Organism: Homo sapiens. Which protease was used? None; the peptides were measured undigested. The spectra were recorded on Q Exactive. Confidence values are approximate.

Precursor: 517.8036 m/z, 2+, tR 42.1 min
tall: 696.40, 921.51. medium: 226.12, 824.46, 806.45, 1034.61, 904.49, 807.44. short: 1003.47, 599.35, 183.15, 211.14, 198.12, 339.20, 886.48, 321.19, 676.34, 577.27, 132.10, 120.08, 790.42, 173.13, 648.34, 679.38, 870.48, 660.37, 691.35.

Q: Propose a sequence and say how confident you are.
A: LPQPPRDVL, probability 98%

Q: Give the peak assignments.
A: 132.10 (y1), 599.35 (y5), 696.40 (y6), 824.46 (y7), 921.51 (y8), 211.14 (b2), 339.20 (b3), 679.38 (y6-NH3), 806.45 (y7-H2O), 807.44 (y7-NH3), 904.49 (y8-NH3), 321.19 (b3-H2O), 886.48 (b8-NH3), 183.15 (a2), 198.12 (int(PQ-CO)), 226.12 (int(PQ)), 691.35 (int(PQPPRD))

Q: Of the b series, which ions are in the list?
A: b2 and b3.